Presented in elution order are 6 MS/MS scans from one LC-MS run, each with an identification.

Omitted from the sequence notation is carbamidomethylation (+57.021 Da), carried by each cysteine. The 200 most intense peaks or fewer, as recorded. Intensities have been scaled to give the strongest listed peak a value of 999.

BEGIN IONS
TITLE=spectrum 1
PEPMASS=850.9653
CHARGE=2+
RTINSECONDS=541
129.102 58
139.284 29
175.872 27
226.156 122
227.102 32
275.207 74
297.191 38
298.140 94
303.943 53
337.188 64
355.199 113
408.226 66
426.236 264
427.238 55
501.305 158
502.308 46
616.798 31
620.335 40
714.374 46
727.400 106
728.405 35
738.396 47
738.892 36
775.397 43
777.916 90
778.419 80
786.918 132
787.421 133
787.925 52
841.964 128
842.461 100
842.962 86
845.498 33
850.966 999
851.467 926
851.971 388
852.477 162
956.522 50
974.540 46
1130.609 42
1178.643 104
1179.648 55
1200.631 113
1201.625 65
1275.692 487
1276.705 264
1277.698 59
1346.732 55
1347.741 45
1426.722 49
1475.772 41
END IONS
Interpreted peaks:
850.966 prec(2+)
851.467 prec(2+) M+1
1275.692 y11
851.971 prec(2+) M+2
1276.705 y11 M+1
426.236 b4
852.477 prec(2+) M+3
501.305 y4
787.421 y14(2+) M+1
786.918 y14(2+)
841.964 prec-H2O(2+)
226.156 b2
355.199 b3
1200.631 b11
727.400 y6
1178.643 y10
842.461 prec-H2O(2+) M+1
298.140 PEA internal
777.916 b14(2+)
842.962 prec-H2O(2+) M+2
778.419 b14(2+) M+1
275.207 y2
408.226 b4-H2O
1201.625 b11 M+1
337.188 b3-H2O
1277.698 y11 M+2
129.102 y1-H2O
1346.732 y12
1179.648 y10 M+1
427.238 b4 M+1
787.925 y14(2+) M+2
956.522 b9-H2O
1426.722 b13
738.396 y13(2+)
974.540 b9
502.308 y4 M+1
1347.741 y12 M+1
1475.772 y13
620.335 b6
738.892 y13(2+) M+1
728.405 y6 M+1
845.498 b8
227.102 PE internal
What it could be:
  KPEAPPPKEPEPEKK	high, 99%

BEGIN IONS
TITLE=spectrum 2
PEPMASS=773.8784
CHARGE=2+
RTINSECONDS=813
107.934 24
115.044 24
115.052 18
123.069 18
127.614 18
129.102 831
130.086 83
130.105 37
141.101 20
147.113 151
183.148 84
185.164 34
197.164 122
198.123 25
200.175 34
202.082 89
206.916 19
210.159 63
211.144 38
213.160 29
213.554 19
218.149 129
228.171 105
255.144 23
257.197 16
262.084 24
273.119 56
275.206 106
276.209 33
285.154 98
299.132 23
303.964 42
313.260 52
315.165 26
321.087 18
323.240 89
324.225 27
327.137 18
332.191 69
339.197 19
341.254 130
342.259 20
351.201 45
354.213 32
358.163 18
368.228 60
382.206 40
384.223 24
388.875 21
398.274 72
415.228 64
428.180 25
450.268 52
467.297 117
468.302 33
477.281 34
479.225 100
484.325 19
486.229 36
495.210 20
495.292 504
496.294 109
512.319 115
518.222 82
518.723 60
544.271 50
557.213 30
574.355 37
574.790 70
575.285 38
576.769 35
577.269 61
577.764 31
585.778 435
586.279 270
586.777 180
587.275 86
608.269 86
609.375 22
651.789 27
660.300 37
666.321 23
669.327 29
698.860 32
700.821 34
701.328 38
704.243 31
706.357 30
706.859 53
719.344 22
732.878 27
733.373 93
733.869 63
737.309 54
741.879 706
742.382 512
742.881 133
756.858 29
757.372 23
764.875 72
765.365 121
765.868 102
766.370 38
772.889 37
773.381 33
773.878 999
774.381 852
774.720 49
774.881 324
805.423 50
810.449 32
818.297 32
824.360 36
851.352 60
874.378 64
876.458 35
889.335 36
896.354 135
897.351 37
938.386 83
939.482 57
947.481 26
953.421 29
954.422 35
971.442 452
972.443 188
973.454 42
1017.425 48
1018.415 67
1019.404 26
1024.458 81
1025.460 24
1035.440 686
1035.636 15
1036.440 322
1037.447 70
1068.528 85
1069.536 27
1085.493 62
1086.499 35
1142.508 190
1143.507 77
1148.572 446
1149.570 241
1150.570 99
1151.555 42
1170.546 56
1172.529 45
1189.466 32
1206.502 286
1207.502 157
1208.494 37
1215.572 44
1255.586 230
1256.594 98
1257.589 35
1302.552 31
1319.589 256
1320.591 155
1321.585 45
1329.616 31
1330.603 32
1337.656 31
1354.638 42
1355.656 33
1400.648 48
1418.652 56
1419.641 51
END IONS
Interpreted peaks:
773.878 prec(2+)
774.381 prec(2+) M+1
129.102 y1-H2O
741.879 prec-CH4SO(2+)
1035.440 y9
742.382 prec-CH4SO(2+) M+1
495.292 b5-NH3
971.442 y9-CH4SO
774.881 prec(2+) M+2
1036.440 y9 M+1
1206.502 y11
1319.589 y12
1255.586 y12-CH4SO
1142.508 y11-CH4SO
972.443 y9-CH4SO M+1
1207.502 y11 M+1
1320.591 y12 M+1
147.113 y1
742.881 prec-CH4SO(2+) M+2
341.254 b3
218.149 y2
765.365 prec-NH3(2+)
512.319 b5
496.294 b5-NH3 M+1
228.171 b2
765.868 prec-NH3(2+) M+1
479.225 y4
1256.594 y12-CH4SO M+1
285.154 LGN internal
202.082 SN internal
323.240 b3-H2O
608.269 y5
1068.528 b10
130.086 y1-NH3
938.386 y8
518.222 y9(2+)
1143.507 y11-CH4SO M+1
764.875 prec-H2O(2+)
398.274 b4
1037.447 y9 M+2
332.191 y3
1018.415 y9-NH3
415.228 y4-CH4SO
210.159 b2-H2O
518.723 y9(2+) M+1
851.352 y7
939.482 b9
1418.652 y13
737.309 y6
313.260 a3
544.271 y5-CH4SO
1400.648 b13
1017.425 y9-H2O
1321.585 y12 M+2
1215.572 b11
973.454 y9-CH4SO M+2
382.206 LGNP internal
701.328 b13(2+) M+1
211.144 b2-NH3
766.370 prec-NH3(2+) M+2
130.105 y1-H2O M+1
660.300 y12(2+)
1257.589 y12-CH4SO M+2
200.175 a2
700.821 b13(2+)
185.164 VL-CO internal
1189.466 y11-NH3
810.449 b8
1302.552 y12-NH3
1329.616 b12
213.160 VL internal
651.789 y12-NH3(2+)
324.225 b3-NH3
1069.536 b10 M+1
315.165 y3-NH3
262.084 M[Oxidation]N internal
384.223 VLGN internal
299.132 NPS internal
609.375 b6
342.259 b3 M+1
484.325 a5
What it could be:
  KVLGNPSNEEM[Oxidation]NAK	high, 99%

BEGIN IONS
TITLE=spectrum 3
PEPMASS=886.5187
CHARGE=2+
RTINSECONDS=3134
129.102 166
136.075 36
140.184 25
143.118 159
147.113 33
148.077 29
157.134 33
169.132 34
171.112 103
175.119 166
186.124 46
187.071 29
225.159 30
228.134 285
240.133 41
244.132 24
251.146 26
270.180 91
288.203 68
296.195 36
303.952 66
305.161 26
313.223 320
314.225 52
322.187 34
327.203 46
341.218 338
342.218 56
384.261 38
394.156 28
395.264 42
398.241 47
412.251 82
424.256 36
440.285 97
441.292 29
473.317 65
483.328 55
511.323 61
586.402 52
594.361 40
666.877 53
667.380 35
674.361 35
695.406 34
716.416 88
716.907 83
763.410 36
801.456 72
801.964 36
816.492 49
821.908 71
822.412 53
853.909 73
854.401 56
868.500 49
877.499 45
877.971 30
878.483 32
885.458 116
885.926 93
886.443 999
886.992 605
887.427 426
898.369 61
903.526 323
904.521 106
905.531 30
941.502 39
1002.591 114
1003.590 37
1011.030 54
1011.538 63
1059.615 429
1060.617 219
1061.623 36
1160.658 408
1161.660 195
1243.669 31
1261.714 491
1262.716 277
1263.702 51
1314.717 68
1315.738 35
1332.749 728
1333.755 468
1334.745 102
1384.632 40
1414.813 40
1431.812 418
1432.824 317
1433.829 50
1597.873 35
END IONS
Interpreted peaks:
1332.749 y13
1261.714 y12
1333.755 y13 M+1
1059.615 y10
1431.812 y14
1160.658 y11
341.218 b4
903.526 y8
313.223 a4
1432.824 y14 M+1
228.134 b3
1262.716 y12 M+1
1060.617 y10 M+1
1161.660 y11 M+1
175.119 y1
143.118 a2
1002.591 y9
171.112 b2
440.285 b5
270.180 VGI internal
716.416 y14(2+)
801.456 y16(2+)
288.203 y2
473.317 y4
511.323 b6
342.218 b4 M+1
483.328 a6
666.877 y13(2+)
314.225 a4 M+1
586.402 y5
1433.829 y14 M+2
816.492 y7
186.124 GK internal
594.361 b7-H2O
1003.590 y9 M+1
1061.623 y10 M+2
801.964 y16(2+) M+1
667.380 y13(2+) M+1
695.406 b8-H2O
441.292 b5 M+1
What it could be:
  AVGIVATTGVSTEIGKIR	high, 99%

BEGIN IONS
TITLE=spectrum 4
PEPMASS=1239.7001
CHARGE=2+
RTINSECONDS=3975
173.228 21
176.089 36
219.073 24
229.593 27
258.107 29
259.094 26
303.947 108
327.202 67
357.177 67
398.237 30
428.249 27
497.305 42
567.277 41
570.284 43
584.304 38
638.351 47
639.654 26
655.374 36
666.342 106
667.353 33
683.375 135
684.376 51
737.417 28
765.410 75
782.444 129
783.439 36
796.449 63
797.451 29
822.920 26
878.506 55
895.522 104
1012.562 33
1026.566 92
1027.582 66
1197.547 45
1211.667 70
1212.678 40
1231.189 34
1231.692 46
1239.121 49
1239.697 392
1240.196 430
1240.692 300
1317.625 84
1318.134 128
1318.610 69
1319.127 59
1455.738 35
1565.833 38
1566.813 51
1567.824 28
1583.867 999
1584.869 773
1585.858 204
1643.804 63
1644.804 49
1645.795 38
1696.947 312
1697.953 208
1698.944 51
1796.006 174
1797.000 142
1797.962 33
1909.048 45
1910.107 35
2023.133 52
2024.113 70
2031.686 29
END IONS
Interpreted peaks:
1583.867 y13
1584.869 y13 M+1
1240.196 prec(2+) M+1
1239.697 prec(2+)
1696.947 y14
1240.692 prec(2+) M+2
1697.953 y14 M+1
1796.006 y15
1797.000 y15 M+1
683.375 b7
782.444 b8
666.342 b7-NH3
895.522 b9
1026.566 y8
765.410 b8-NH3
1211.667 y10
357.177 b4
327.202 VNL internal
878.506 b9-NH3
2023.133 y17
684.376 b7 M+1
1566.813 y13-NH3
1698.944 y14 M+2
1231.692 prec-NH3(2+) M+1
570.284 b6
1212.678 y10 M+1
1565.833 y13-H2O
655.374 a7
1231.189 prec-NH3(2+)
398.237 AVNL internal
258.107 GEA internal
1567.824 y13-NH3 M+1
What it could be:
  VGEAVNLVIPFQGKPRPELTWK	fairly high, 90%

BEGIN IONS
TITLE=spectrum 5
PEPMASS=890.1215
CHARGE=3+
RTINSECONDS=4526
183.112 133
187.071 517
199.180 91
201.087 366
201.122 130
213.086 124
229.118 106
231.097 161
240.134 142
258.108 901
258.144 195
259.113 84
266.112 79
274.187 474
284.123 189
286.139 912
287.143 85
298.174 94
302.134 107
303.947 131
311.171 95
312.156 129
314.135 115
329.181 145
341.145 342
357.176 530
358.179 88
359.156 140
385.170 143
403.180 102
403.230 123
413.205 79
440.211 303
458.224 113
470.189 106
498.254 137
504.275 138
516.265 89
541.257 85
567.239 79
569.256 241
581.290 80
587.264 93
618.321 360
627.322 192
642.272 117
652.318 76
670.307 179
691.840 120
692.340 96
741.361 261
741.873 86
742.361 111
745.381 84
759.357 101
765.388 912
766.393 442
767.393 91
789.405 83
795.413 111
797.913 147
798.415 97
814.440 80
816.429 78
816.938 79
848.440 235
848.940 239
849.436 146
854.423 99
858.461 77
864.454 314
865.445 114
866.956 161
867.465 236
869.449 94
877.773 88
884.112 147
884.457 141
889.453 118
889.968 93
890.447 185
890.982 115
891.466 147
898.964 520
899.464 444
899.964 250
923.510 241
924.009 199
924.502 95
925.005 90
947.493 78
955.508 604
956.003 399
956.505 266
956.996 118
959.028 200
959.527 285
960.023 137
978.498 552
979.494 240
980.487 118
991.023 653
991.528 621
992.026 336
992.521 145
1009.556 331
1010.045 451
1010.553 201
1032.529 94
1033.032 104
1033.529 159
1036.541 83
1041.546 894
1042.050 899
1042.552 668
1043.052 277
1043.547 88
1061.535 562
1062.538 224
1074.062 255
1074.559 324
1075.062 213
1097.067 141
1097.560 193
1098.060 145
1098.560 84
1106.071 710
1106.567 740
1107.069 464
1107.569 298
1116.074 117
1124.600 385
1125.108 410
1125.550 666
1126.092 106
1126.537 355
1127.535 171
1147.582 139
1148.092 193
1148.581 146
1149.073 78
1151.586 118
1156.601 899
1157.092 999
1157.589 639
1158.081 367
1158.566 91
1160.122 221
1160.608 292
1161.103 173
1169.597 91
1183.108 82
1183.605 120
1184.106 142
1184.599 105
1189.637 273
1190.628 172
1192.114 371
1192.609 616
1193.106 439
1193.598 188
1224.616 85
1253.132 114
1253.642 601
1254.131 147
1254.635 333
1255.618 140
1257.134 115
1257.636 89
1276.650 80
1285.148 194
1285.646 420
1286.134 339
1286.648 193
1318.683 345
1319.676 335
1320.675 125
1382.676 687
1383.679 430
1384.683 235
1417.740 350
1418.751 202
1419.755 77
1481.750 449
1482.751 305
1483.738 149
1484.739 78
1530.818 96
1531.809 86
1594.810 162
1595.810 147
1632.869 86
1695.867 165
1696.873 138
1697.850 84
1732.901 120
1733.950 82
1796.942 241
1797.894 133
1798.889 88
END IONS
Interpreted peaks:
286.139 b3
765.388 y6
258.108 GEA internal
1156.601 y20(2+)
1042.050 y18(2+) M+1
1041.546 y18(2+)
1106.567 y19(2+) M+1
1106.071 y19(2+)
1382.676 y11
1042.552 y18(2+) M+2
1125.550 y9
991.023 y17(2+)
991.528 y17(2+) M+1
1192.609 y21(2+) M+1
955.508 y16(2+)
1253.642 y10
1061.535 y9-CH4SO
978.498 y8
357.176 b4
898.964 y15(2+)
187.071 GE internal
274.187 y2
1107.069 y19(2+) M+2
1481.750 y12
899.464 y15(2+) M+1
766.393 y6 M+1
1193.106 y21(2+) M+2
1383.679 y11 M+1
1285.646 y23(2+) M+1
1125.108 y20-CH4SO(2+) M+1
956.003 y16(2+) M+1
1124.600 y20-CH4SO(2+)
1192.114 y21(2+)
201.087 EA internal
618.321 y5
1417.740 y12-CH4SO
992.026 y17(2+) M+2
1254.635 y10 M+1
1009.556 y18-CH4SO(2+)
864.454 y7
1482.751 y12 M+1
440.211 b5-H2O
1107.569 y19(2+) M+3
959.527 y17-CH4SO(2+) M+1
1043.052 y18(2+) M+3
1189.637 y10-CH4SO
956.505 y16(2+) M+2
741.361 y12(2+)
899.964 y15(2+) M+2
569.256 b6-H2O
923.510 y16-CH4SO(2+)
1796.942 y15
979.494 y8 M+1
848.940 y14(2+) M+1
1384.683 y11 M+2
848.440 y14(2+)
1062.538 y9-CH4SO M+1
1418.751 y12-CH4SO M+1
959.028 y17-CH4SO(2+)
924.009 y16-CH4SO(2+) M+1
258.144 a3
1285.148 y23(2+)
1097.560 y19-H2O(2+) M+1
1148.092 y20-H2O(2+) M+1
627.322 y10(2+)
284.123 EAT-H2O internal
1193.598 y21(2+) M+3
670.307 b7-H2O
1695.867 y14
1594.810 y13
231.097 TE internal
1033.529 y18-H2O(2+) M+2
797.913 y13(2+)
884.112 prec-H2O(3+)
1595.810 y13 M+1
849.436 y14(2+) M+2
1098.060 y19-H2O(2+) M+2
329.181 a4
992.521 y17(2+) M+3
1184.106 y21-H2O(2+) M+2
1097.067 y19-H2O(2+)
884.457 prec-NH3(3+)
359.156 GEAT internal
1147.582 y20-H2O(2+)
504.275 y4
1696.873 y14 M+1
960.023 y17-CH4SO(2+) M+2
201.122 VE-CO internal
213.086 TE-H2O internal
403.230 y3
1183.605 y21-H2O(2+) M+1
691.840 y11(2+)
458.224 b5
302.134 EAT internal
229.118 VE internal
1184.599 y21-H2O(2+) M+3
1033.032 y18-H2O(2+) M+1
403.180 ATET internal
759.357 b8
854.423 b9-H2O
798.415 y13(2+) M+1
1530.818 y13-CH4SO
692.340 y11(2+) M+1
1032.529 y18-H2O(2+)
587.264 b6
1169.597 b12-H2O
767.393 y6 M+2
358.179 b4 M+1
1531.809 y13-CH4SO M+1
287.143 b3 M+1
1098.560 y19-H2O(2+) M+3
259.113 GEA internal M+1
789.405 y13-NH3(2+)
1183.108 y21-H2O(2+)
1276.650 y23-NH3(2+)
1419.755 y12-CH4SO M+2
What it could be:
  VGEATETALTTLVEKM[Oxidation]NVFNTEVR	high, 99%

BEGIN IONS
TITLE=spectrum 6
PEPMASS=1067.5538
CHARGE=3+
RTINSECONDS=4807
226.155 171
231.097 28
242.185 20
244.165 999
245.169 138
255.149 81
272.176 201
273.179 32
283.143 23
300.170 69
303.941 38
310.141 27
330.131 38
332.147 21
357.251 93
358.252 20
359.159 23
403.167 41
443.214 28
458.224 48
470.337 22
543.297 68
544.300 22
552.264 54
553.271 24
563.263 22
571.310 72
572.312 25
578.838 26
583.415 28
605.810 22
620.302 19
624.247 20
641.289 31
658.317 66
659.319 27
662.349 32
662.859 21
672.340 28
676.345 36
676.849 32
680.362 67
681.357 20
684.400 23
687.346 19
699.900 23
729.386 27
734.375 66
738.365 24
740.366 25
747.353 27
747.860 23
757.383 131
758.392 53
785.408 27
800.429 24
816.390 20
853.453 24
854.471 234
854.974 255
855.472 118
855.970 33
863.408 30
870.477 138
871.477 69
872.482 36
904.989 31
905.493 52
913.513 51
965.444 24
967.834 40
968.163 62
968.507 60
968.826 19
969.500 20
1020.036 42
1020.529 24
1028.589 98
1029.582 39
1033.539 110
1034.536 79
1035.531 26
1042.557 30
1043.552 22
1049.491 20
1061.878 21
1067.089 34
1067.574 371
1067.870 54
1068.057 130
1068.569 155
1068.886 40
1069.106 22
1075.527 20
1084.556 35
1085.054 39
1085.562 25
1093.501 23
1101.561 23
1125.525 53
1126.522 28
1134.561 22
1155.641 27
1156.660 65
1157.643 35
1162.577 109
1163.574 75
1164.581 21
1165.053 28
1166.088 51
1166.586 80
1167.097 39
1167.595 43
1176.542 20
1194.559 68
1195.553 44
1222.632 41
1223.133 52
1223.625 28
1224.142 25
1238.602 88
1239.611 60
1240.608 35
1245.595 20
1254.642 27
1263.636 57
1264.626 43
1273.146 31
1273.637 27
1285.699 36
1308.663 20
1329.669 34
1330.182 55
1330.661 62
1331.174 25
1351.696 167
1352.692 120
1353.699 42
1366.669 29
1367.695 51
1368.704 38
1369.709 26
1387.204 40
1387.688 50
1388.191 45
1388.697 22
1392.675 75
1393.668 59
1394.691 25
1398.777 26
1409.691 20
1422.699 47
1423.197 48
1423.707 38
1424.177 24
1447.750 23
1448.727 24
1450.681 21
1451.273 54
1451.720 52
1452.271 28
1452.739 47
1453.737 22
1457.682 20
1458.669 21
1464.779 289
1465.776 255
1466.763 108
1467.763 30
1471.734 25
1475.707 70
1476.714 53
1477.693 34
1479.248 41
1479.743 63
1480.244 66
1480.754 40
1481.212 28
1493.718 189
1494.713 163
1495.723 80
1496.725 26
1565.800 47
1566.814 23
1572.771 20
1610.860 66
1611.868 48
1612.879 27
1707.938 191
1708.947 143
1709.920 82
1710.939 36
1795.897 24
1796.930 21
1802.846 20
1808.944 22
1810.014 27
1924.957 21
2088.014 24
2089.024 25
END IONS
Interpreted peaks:
244.165 y2
854.974 y15(2+) M+1
854.471 y15(2+)
272.176 a2
1707.938 y15
1493.718 b12
226.155 y2-H2O
1494.713 b12 M+1
1708.947 y15 M+1
245.169 y2 M+1
870.477 b7
757.383 b6
855.472 y15(2+) M+2
1033.539 b8
1162.577 b9
1028.589 y9
357.251 y3
1166.586 y20(2+) M+1
1495.723 b12 M+2
1034.536 b8 M+1
1163.574 b9 M+1
1392.675 b11
1475.707 b12-H2O
871.477 b7 M+1
300.170 b2
543.297 b4
680.362 PPDLEK internal
658.317 b5
1610.860 y14
1480.244 b25(2+) M+2
1156.660 y10
1479.743 b25(2+) M+1
968.163 y25(3+) M+1
1393.668 b11 M+1
1263.636 b10
1330.182 y23(2+) M+1
552.264 PPDLE internal
1451.273 y25(2+)
758.392 b6 M+1
1476.714 b12-H2O M+1
1223.133 y21(2+) M+1
905.493 y16(2+) M+1
1166.088 y20(2+)
458.224 KDDV internal
1423.197 b24(2+) M+1
1611.868 y14 M+1
1422.699 b24(2+)
1167.595 y20(2+) M+3
1020.036 y18(2+)
1222.632 y21(2+)
1479.248 b25(2+)
403.167 CEL internal
1480.754 b25(2+) M+3
1387.204 y24(2+)
967.834 y25(3+)
1085.054 y19(2+) M+1
1167.097 y20(2+) M+2
330.131 DDV internal
1423.707 b24(2+) M+2
872.482 b7 M+2
1285.699 y11
1084.556 y19(2+)
1329.669 y23(2+)
855.970 y15(2+) M+3
273.179 a2 M+1
641.289 b5-NH3
904.989 y16(2+)
583.415 y5
443.214 DDVL internal
231.097 ET internal
1223.625 y21(2+) M+2
747.353 b12(2+)
310.141 PPD internal
659.319 b5 M+1
1612.879 y14 M+2
1496.725 b12 M+3
578.838 y10(2+)
1398.777 y12
1035.531 b8 M+2
1085.562 y19(2+) M+2
740.366 b6-NH3
1020.529 y18(2+) M+1
738.365 b12-H2O(2+)
853.453 b7-NH3
553.271 PPDLE internal M+1
747.860 b12(2+) M+1
699.900 y12(2+)
544.300 b4 M+1
1808.944 y16
470.337 y4
1061.878 prec-NH3(3+)
332.147 TET internal
1164.581 b9 M+2
1245.595 b10-H2O
358.252 y3 M+1
1802.846 b15
1572.771 b13-H2O
242.185 LK internal
What it could be:
  WLKDDVLYETETPPDLEKGVCELLIPK	high, 99%

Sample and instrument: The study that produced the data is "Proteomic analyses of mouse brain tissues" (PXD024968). organism=Mus musculus. Tissue proteins run briefly into an SDS-PAGE gel, single band excised, trypsin digested; label-free shotgun LC-MS/MS on a Q Exactive HF; Mascot search against mouse SwissProt. Digested with trypsin. How were the spectra acquired? On Q Exactive HF, using HCD.